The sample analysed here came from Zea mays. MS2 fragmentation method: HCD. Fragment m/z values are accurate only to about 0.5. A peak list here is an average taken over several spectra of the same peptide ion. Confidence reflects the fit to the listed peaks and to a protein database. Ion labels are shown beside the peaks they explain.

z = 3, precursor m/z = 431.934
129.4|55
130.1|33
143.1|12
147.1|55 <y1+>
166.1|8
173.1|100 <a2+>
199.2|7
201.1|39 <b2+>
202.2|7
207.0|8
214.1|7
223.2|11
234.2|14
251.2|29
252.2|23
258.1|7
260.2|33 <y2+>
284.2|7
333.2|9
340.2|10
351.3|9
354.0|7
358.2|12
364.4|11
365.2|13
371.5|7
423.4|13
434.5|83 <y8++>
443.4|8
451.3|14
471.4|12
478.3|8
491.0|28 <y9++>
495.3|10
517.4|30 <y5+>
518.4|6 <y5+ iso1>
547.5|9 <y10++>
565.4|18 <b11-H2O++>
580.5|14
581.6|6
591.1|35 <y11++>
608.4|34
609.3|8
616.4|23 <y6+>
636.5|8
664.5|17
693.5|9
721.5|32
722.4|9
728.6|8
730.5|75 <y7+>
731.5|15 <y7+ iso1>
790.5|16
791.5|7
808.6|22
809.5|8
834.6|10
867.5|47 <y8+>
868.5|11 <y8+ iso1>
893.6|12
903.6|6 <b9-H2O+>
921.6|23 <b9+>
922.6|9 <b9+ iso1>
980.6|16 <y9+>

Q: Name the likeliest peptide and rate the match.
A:
1) ISILHNVSGIIK, probability 99%

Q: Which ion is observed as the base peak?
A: Peak at m/z 173.1, assigned a2+: the first 2 residues (IS), charge 1+, minus CO.

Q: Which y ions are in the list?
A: y1, y2, y5, y6, y7, y8, y9, y10 and y11.

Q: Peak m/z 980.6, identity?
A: mz=980.6; ion=y9+; description=the last 9 residues (LHNVSGIIK), charge 1+